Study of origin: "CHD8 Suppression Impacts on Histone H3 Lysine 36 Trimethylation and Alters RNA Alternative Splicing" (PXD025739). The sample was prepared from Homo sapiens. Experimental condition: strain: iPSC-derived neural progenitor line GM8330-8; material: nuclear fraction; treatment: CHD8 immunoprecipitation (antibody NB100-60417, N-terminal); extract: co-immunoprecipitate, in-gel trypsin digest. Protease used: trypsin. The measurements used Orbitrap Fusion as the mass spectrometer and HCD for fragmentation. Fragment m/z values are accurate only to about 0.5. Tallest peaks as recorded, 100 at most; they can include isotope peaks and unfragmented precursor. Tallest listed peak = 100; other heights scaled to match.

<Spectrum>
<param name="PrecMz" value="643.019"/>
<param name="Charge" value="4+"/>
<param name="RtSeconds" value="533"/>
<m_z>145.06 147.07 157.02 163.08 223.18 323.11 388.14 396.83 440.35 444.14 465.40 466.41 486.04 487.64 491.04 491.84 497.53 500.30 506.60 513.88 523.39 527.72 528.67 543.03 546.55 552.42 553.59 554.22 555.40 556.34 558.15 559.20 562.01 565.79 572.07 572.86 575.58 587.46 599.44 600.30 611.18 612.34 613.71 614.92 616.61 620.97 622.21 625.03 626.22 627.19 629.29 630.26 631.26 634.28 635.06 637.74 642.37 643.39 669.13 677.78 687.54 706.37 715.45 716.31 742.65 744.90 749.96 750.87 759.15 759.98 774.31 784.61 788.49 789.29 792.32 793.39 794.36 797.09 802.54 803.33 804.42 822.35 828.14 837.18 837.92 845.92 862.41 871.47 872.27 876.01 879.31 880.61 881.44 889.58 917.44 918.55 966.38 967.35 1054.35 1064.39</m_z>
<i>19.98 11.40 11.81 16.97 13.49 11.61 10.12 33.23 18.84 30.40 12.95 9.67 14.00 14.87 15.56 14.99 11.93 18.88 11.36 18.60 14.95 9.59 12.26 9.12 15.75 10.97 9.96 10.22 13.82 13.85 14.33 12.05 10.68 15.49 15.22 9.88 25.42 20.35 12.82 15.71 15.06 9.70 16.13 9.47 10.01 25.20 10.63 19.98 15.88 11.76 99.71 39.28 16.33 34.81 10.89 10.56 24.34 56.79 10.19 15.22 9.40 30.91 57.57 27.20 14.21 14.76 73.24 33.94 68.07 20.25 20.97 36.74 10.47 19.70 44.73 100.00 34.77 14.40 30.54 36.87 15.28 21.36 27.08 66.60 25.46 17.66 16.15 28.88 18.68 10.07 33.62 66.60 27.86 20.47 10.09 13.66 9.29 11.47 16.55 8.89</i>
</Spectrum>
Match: SGQSSRGEQHGSSSGSSSSYGQHGSGS
Estimated probability: 99%
Elemental formula: C97H149N37O46 | Monoisotopic mass: 2568.0457 Da | Bond coverage: 14 of 26 | Protein match: Hornerin (HRNR, Q86YZ3) | Residues: 1904-1930 | Precursor neutral mass: 2568.047 Da | Cleavage: one end was not made by the enzyme
Fragment matches: 163.08 y2, 444.14 y5, 572.07 y6, 629.29 y7, 792.32 y8, 396.83 y8^2+, 879.31 y9, 966.38 y10, 599.44 y13^2+, 789.29 b8, 917.44 b9, 1054.35 b10, 556.34 b11^2+, 715.45 b15^2+, 759.15 b16^2+, 802.54 b17^2+, 845.92 b18^2+, 889.58 b19^2+, 554.22 y6-H2O, 706.37 b15-H2O^2+, 793.39 b17-H2O^2+, 145.06 b2 or y2-H2O, 774.31 y8-H2O or b24^3+, 630.26 y7 iso1